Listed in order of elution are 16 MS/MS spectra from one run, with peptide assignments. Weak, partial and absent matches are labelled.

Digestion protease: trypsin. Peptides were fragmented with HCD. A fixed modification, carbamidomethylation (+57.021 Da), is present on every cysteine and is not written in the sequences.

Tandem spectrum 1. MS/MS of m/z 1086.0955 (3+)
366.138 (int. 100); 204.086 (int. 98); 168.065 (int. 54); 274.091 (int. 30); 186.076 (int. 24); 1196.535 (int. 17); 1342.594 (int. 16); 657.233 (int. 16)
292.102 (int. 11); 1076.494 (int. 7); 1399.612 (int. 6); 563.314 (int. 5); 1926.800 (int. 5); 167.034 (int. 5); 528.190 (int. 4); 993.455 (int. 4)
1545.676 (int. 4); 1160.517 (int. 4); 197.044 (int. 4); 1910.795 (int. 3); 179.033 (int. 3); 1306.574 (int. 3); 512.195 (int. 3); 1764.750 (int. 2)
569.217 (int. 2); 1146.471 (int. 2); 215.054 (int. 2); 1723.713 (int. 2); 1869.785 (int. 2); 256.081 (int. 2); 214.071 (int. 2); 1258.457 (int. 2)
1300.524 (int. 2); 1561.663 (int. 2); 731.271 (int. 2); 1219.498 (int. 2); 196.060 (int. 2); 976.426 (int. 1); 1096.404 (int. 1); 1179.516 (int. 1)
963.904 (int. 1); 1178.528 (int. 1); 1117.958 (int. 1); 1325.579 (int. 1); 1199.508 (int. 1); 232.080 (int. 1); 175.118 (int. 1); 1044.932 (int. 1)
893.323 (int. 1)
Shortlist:
  N(HexNAc5Hex5Fuc1NeuAc1)NSDISSTR [high, 90%]
Calculated mass: 3255.2666 Da
Assignments: y1+ +R 175.118 | y5+ 563.314 | ox HexNAc-2H2O 168.065 | ox HexNAc-H2O 186.076 | ox HexNAc 204.086 | ox NeuAc-H2O 274.091 | ox NeuAc 292.102 | ox HexHexNAc 366.138 | ox HexHexNAcFuc 512.195 | ox Hex2HexNAc 528.190 | ox HexHexNAcNeuAc 657.233 | Y0+ 993.455 | Y1+ 1196.535 | Y1+Fuc+ 1342.594 | Y2+ 1399.612 | Y2+Fuc+ 1545.676 | Y3+ 1561.663 | Y4+ 1723.713

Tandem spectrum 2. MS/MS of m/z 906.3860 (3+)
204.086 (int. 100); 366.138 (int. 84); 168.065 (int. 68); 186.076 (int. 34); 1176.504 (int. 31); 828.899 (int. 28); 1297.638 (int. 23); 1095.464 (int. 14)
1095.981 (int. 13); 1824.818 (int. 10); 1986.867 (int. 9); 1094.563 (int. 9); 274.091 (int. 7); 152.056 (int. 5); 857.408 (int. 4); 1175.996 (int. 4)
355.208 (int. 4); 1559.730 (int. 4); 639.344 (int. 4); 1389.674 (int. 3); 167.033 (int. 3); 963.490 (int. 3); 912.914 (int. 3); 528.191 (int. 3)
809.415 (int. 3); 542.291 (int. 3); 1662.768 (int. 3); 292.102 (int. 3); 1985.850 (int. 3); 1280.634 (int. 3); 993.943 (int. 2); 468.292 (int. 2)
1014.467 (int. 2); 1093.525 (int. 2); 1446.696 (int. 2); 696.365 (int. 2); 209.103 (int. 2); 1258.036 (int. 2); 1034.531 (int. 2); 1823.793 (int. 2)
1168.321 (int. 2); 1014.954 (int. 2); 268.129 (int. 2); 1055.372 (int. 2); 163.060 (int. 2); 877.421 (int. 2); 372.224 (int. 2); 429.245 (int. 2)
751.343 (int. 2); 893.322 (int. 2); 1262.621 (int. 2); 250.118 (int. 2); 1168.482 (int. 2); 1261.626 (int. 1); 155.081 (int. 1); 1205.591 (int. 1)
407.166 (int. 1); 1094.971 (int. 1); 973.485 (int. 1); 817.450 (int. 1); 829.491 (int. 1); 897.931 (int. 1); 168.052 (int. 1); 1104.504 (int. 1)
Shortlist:
  NYSYVIHAK carrying about 1623 Da of N-glycan of unsettled composition [high, 90%]
Assignments: y3+ +HAK 355.208 | y4+ +I 468.292 | y7+ +SYV 817.450 | b7+ 877.421 | y8-NH3+ 963.490 | a2+ 250.118 | ox HexNAc-2H2O 168.065 | ox HexNAc-H2O 186.076 | ox HexNAc 204.086 | ox HexHexNAc 366.138 | ox Hex2HexNAc 528.191 | Y4++ 912.914 | Y5++ 993.943 | Y0+ 1094.563 | Y1+ 1297.638 | Y3+ 1662.768 | Y4+ 1824.818 | Y5+ 1986.867 | internal HA 209.103

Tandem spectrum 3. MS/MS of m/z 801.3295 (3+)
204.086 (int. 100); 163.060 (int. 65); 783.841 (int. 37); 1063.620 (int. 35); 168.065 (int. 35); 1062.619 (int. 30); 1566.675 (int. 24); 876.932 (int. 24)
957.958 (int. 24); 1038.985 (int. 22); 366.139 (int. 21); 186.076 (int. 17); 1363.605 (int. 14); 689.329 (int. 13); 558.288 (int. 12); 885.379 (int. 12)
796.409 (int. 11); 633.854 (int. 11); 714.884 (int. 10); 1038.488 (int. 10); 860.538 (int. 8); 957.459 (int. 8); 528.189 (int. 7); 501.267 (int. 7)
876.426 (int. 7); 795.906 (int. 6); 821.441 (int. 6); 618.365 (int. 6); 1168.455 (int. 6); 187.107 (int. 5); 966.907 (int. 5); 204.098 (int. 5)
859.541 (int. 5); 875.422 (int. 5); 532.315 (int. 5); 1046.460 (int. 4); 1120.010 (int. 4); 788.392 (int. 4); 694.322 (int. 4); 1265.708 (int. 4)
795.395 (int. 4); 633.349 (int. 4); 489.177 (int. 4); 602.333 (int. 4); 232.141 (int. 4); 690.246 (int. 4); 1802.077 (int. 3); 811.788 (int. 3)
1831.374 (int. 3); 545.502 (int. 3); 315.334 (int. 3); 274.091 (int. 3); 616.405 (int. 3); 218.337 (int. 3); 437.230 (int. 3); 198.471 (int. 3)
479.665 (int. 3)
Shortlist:
  DVNCSVMGPQEK carrying about 1038 Da of N-glycan of unsettled composition [high, 90%]
Assignments: y4+ 501.267 | y5+ +G 558.288 | y6+ +M 689.329 | y7+ +V 788.392 | y8+ +S 875.422 | b4+ 489.177 | a2+ 187.107 | ox HexNAc-2H2O 168.065 | ox HexNAc-H2O 186.076 | ox HexNAc 204.086 | ox HexHexNAc 366.139 | ox Hex2HexNAc 528.189 | Y1++ 783.841 | Y2++ 885.379 | Y0+ 1363.605 | Y1+ 1566.675

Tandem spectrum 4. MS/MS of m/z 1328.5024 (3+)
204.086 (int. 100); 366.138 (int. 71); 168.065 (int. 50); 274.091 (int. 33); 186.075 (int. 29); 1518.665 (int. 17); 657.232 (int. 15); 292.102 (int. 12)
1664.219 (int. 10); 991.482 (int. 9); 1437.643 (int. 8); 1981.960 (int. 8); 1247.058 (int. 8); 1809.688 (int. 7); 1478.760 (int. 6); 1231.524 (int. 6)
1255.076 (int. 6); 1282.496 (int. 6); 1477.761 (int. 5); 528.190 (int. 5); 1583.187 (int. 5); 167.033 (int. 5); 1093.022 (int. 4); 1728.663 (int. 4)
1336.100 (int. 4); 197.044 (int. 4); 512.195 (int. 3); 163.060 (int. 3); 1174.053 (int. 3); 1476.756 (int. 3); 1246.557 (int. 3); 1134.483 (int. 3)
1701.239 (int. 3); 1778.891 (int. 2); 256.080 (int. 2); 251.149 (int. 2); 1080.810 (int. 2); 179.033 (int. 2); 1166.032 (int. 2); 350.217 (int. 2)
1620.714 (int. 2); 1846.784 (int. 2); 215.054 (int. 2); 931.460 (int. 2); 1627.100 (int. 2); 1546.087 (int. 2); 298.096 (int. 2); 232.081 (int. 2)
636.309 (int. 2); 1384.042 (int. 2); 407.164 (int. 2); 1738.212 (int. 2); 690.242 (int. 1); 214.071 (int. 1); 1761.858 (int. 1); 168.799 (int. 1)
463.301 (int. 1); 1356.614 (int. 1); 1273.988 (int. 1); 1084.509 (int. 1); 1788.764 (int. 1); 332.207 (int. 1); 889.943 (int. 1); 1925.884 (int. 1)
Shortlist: not identified

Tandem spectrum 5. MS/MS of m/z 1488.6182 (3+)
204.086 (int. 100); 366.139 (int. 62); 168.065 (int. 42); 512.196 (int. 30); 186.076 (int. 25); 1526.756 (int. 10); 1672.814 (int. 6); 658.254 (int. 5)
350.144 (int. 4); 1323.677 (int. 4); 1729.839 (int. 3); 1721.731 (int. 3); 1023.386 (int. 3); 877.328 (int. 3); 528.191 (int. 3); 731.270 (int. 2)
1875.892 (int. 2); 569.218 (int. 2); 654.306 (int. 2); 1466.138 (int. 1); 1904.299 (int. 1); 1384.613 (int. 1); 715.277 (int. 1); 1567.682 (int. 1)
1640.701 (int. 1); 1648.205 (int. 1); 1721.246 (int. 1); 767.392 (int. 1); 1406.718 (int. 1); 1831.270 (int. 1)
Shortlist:
  IVNETLYENTK, glycosylated (about 3139 Da of glycan, composition uncertain), taking the precursor as the M+1 isotope peak [high, 90%]
Assignments: y5+ 654.306 | y6+ +L 767.392 | ox HexNAc-2H2O 168.065 | ox HexNAc-H2O 186.076 | ox HexNAc 204.086 | ox HexHexNAc 366.139 | ox HexHexNAcFuc 512.196 | ox Hex2HexNAc 528.191 | Y0+ 1323.677 | Y1+ 1526.756 | Y1+Fuc+ 1672.814 | Y2+ 1729.839 | Y2+Fuc+ 1875.892

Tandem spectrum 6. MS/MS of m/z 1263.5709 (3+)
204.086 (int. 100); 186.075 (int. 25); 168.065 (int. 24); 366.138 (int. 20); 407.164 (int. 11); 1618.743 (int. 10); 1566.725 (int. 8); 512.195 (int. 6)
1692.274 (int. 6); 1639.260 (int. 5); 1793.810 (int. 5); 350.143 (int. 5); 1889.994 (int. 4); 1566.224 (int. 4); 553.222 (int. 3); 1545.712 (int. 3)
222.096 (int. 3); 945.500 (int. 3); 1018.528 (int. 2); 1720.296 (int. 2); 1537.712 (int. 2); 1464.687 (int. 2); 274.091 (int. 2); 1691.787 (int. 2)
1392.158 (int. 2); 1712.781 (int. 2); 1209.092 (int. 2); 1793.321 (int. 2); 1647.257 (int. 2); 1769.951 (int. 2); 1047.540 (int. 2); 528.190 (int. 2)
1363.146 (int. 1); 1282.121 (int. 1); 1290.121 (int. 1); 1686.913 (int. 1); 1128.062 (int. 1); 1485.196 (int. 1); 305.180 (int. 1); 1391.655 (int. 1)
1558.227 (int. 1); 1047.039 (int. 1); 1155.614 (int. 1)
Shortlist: not identified

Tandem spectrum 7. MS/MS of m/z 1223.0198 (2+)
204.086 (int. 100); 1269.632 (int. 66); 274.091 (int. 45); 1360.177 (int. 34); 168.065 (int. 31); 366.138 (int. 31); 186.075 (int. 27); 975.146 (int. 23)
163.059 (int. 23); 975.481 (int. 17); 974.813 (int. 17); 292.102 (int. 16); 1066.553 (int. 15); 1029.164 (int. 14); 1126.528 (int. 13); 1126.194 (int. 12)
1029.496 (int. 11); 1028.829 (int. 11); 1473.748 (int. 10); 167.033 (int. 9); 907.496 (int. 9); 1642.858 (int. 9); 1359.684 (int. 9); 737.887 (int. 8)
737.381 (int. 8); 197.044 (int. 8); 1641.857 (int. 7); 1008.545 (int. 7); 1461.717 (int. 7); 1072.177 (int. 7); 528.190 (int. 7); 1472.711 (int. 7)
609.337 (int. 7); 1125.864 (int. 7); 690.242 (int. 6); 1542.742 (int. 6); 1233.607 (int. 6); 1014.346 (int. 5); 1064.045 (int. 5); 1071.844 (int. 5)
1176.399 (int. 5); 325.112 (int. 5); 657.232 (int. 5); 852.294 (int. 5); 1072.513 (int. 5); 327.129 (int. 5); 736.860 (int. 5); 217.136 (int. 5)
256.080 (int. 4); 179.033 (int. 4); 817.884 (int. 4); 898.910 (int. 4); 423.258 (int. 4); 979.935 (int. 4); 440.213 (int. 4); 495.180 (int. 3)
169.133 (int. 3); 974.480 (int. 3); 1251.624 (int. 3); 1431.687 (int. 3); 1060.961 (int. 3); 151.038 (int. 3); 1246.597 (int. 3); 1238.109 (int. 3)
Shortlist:
  NETIWYLK with an N-glycan of about 1378 Da, composition not settled [high, 90%]
Assignments: y3+ +YLK 423.258 | y4+ +W 609.337 | b3-H2O+ 327.129 | b4-H2O+ 440.213 | ox HexNAc-2H2O 168.065 | ox HexNAc-H2O 186.075 | ox HexNAc 204.086 | ox HexHexNAc 366.138 | ox Hex2HexNAc 528.190 | Y2++ 736.860 | Y3++ 817.884 | Y4++ 898.910 | Y5++ 979.935 | Y0+ 1066.553 | Y1+ 1269.632 | Y2+ 1472.711

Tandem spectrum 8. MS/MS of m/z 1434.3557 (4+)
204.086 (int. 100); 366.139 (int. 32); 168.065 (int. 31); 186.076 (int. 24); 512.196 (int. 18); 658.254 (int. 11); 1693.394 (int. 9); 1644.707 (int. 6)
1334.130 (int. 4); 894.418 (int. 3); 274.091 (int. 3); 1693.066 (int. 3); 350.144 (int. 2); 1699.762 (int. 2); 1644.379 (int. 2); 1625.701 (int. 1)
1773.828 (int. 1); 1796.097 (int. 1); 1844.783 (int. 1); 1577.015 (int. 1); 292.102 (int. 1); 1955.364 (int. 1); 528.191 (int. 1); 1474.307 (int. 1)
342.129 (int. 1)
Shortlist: unassigned

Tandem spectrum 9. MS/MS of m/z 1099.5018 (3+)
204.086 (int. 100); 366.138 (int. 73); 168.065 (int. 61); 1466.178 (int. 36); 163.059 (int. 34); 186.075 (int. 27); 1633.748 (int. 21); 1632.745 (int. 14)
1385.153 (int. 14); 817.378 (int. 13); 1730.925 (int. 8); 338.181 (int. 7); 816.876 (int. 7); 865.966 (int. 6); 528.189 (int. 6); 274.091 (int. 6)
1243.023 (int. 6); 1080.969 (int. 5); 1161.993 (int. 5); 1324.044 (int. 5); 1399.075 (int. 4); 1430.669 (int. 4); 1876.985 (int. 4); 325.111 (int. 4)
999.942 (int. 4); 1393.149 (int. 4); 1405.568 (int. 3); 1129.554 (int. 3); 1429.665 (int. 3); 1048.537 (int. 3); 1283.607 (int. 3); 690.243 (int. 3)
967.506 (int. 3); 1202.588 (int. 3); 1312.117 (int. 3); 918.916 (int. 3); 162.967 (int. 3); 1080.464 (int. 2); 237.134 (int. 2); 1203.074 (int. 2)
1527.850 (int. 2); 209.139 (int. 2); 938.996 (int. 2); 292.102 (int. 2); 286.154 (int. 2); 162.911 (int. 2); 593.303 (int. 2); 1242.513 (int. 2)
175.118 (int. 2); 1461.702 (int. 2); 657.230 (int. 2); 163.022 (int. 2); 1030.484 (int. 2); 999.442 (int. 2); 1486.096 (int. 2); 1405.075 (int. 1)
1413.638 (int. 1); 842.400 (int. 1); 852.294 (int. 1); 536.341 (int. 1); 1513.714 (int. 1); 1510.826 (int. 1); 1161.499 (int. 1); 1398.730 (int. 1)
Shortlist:
  HVNEINATIYLLK carrying about 1769 Da of N-glycan of unsettled composition [high, 90%]
Assignments: y4+ 536.341 | b2+ +HV 237.134 | b5+ +NEI 593.303 | a2+ 209.139 | ox HexNAc-2H2O 168.065 | ox HexNAc-H2O 186.075 | ox HexNAc 204.086 | ox HexHexNAc 366.138 | ox Hex2HexNAc 528.189 | Y1++ 865.966 | Y1+Fuc++ 938.996 | Y2++ 967.506 | Y3++ 1048.537 | Y4++ 1129.554 | Y0+ 1527.850 | Y1+ 1730.925 | Y1+Fuc+ 1876.985

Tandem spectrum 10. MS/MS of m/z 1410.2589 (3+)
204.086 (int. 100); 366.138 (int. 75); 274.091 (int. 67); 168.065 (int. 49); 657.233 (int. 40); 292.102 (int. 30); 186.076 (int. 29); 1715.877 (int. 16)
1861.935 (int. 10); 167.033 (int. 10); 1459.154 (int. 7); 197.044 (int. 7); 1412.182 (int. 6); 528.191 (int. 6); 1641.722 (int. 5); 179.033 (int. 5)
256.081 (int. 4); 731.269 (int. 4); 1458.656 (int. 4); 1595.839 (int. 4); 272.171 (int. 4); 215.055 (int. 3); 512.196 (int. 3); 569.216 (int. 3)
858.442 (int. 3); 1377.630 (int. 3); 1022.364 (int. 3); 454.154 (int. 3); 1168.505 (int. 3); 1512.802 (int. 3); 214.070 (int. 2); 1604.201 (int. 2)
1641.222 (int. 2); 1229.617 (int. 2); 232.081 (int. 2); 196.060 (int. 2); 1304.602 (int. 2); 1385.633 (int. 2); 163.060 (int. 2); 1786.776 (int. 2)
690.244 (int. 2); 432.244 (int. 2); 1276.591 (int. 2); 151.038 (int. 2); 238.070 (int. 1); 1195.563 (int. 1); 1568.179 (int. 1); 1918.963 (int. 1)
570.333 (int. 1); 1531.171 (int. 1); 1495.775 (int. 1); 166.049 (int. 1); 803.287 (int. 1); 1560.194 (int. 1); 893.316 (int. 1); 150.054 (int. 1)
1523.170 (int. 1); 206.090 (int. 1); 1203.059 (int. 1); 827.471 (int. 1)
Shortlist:
  ITDIEN(HexNAc5Hex6Fuc1NeuAc2)GSLANIPR [high, 90%]
Calculated mass: 4227.7569 Da
Assignments: y2+ +PR 272.171 | y5+ +ANI 570.333 | y8+ +GSL 827.471 | ox HexNAc-2H2O 168.065 | ox HexNAc-H2O 186.076 | ox HexNAc 204.086 | ox NeuAc-H2O 274.091 | ox NeuAc 292.102 | ox HexHexNAc 366.138 | ox HexHexNAcFuc 512.196 | ox Hex2HexNAc 528.191 | ox HexHexNAcNeuAc 657.233 | Y1++ 858.442 | Y5++ 1203.059 | Y0+ 1512.802 | Y1+ 1715.877 | Y1+Fuc+ 1861.935 | Y2+ 1918.963

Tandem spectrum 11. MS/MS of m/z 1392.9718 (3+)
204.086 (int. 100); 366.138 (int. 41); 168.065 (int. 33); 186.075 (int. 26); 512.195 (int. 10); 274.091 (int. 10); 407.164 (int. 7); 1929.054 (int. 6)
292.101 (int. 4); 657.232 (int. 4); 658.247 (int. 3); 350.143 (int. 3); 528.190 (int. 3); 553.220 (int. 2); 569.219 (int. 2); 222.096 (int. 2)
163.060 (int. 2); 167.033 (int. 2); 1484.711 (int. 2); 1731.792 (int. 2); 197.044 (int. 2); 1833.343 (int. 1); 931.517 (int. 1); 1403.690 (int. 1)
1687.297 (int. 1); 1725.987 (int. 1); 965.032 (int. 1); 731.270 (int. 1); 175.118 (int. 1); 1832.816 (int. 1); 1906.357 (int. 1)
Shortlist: no reliable match

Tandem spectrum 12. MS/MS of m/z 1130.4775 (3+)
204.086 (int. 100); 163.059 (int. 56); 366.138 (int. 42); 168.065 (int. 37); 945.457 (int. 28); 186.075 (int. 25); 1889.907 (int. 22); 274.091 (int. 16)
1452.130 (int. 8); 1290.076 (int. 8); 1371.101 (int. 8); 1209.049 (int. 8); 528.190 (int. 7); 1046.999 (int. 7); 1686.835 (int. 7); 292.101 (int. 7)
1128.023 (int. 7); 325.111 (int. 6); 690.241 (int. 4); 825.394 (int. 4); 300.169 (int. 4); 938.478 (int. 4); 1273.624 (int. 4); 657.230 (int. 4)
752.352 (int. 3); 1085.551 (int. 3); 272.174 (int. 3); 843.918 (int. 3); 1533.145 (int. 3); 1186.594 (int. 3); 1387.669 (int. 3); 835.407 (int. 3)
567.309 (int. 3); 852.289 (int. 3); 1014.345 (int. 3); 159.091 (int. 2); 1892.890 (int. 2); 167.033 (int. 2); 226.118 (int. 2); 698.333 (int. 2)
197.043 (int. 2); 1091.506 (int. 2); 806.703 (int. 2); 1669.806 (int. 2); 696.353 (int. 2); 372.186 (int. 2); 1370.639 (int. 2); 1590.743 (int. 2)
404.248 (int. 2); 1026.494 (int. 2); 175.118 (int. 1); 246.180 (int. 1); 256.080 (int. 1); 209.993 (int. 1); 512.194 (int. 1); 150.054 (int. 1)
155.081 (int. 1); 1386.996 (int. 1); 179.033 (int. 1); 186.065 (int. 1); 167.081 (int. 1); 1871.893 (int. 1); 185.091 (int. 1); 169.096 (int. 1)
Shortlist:
  LWNSTFLEEYSAVK with an N-glycan of about 1703 Da, composition not settled [high, 90%]
Assignments: y2+ +VK 246.180 | y4+ +SA 404.248 | y5+ +Y 567.309 | y6+ +E 696.353 | y7+ +E 825.394 | y8+ +L 938.478 | y9+ +F 1085.551 | y10+ +T 1186.594 | y11+ +S 1273.624 | y12+ +N 1387.669 | b2+ +LW 300.169 | a2+ 272.174 | ox HexNAc-2H2O 168.065 | ox HexNAc-H2O 186.075 | ox HexNAc 204.086 | ox HexHexNAc 366.138 | ox Hex2HexNAc 528.190 | Y2+++ 698.333 | Y3+++ 752.352 | Y0++ 843.918 | Y1++ 945.457 | Y2++ 1046.999 | Y3++ 1128.023 | Y4++ 1209.049 | Y5++ 1290.076 | Y0+ 1686.835 | Y1+ 1889.907 | W immonium 159.091

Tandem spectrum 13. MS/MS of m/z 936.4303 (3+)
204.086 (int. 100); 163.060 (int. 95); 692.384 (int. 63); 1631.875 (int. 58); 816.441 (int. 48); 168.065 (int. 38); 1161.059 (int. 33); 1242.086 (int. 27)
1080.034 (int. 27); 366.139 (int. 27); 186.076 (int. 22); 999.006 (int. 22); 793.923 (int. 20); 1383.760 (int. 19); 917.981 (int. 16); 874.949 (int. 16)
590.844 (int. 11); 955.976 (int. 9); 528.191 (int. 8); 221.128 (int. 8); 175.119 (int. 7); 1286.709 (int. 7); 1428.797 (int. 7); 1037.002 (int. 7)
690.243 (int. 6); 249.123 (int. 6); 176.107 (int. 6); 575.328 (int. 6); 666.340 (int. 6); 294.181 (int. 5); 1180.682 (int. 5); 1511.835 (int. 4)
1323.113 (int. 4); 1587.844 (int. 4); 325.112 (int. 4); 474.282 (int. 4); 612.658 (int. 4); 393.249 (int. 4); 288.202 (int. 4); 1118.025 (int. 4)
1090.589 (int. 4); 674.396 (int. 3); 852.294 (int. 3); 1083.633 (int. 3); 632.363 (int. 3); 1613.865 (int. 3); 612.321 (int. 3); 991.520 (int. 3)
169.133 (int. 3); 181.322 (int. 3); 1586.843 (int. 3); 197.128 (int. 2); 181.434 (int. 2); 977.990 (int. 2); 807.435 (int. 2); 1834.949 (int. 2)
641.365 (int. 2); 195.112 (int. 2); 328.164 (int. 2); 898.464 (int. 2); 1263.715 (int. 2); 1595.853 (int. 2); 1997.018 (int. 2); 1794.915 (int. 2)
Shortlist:
  FTPPVVN(HexNAc2Hex6)VTWLR [high, 90%]
Calculated mass: 2806.2682 Da
Assignments: y1+ +R 175.119 | y2+ +L 288.202 | y3+ +W 474.282 | y4+ +T 575.328 | y5+ +V 674.396 | y9+ 1083.633 | y10+ +P 1180.682 | y10++ 590.844 | b2+ +FT 249.123 | b6+ 641.365 | y11-H2O+ 1263.715 | y11-H2O++ 632.363 | b3-H2O+ 328.164 | a2+ 221.128 | ox HexNAc-2H2O 168.065 | ox HexNAc-H2O 186.076 | ox HexNAc 204.086 | ox HexHexNAc 366.139 | ox Hex2HexNAc 528.191 | Y2+++ 612.321 | Y3+++ 666.340 | Y1++ 816.441 | Y2++ 917.981 | Y3++ 999.006 | Y4++ 1080.034 | Y5++ 1161.059 | Y0+ 1428.797 | Y1+ 1631.875 | Y2+ 1834.949 | Y3+ 1997.018 | internal PV-CO 169.133 | internal PP 195.112 | internal PV 197.128 | internal PPV 294.181 | internal PPVV 393.249 | Y2+++ isotope 612.658

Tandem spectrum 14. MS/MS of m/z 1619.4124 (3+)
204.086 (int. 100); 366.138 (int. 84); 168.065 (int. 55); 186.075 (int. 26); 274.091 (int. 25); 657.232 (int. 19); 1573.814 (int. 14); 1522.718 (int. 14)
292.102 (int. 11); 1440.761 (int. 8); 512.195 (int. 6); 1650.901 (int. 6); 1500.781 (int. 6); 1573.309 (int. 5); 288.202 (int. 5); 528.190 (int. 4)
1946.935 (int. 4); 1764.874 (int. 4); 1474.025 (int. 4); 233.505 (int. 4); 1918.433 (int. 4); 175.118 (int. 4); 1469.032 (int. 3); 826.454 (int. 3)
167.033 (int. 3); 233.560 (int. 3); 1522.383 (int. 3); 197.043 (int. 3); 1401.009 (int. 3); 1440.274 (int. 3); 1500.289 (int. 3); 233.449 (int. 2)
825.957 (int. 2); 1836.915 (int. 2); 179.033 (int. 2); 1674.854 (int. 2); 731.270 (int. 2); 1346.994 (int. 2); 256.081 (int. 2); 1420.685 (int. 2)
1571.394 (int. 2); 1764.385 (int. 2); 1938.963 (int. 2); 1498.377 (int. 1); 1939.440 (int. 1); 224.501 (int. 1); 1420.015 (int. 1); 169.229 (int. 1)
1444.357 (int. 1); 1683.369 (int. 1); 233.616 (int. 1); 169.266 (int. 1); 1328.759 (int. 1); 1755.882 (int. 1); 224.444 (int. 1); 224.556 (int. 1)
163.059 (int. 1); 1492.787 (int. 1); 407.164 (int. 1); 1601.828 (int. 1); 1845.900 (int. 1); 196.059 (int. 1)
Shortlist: no reliable match

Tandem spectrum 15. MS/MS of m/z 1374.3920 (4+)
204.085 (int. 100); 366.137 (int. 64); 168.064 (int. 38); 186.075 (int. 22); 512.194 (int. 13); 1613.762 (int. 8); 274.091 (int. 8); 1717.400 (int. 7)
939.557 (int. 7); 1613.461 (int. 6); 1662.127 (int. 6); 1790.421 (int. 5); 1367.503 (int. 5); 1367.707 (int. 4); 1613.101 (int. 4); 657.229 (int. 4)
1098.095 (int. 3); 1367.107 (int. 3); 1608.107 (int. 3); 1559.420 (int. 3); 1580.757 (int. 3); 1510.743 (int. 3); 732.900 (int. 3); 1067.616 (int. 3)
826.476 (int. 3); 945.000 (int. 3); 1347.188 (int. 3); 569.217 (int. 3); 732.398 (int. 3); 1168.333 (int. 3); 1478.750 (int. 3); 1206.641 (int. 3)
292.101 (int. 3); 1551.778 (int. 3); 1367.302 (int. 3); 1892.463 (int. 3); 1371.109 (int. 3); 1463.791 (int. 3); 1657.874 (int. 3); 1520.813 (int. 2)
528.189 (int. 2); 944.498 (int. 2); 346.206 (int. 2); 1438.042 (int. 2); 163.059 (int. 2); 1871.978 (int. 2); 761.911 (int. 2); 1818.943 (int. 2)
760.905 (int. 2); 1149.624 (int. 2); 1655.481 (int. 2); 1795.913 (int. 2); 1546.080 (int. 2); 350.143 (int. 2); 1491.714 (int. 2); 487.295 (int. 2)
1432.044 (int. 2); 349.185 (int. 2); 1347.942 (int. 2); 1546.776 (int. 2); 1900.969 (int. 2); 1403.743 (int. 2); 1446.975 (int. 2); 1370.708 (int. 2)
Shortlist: no reliable match

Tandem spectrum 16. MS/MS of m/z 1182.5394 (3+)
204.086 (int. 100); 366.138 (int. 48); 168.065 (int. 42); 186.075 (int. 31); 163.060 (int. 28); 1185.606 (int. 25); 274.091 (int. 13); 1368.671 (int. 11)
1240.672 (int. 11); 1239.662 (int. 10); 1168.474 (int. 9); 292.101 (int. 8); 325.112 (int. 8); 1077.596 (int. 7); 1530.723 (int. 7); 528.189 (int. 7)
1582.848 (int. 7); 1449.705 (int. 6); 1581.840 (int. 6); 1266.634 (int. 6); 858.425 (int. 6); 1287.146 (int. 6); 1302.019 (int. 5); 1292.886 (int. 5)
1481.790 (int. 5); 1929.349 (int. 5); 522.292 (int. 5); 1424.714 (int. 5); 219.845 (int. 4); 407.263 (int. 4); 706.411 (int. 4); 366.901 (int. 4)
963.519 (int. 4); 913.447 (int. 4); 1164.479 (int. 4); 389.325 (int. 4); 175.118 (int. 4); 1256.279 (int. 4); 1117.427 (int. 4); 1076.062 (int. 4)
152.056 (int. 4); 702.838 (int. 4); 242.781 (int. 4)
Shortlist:
  TGEANLTQIYLQEALDFIK plus an N-glycan near 1378 Da; its composition is open [high, 90%]
Assignments: y3+ +FIK 407.263 | y4+ +D 522.292 | y6+ +AL 706.411 | y8+ +QE 963.519 | y10+ +YL 1239.662 | y13+ +TQI 1581.840 | ox HexNAc-2H2O 168.065 | ox HexNAc-H2O 186.075 | ox HexNAc 204.086 | ox HexHexNAc 366.138 | ox Hex2HexNAc 528.189 | Y2+++ 858.425 | Y1++ 1185.606 | Y2++ 1287.146 | y10+ isotope 1240.672 | y13+ isotope 1582.848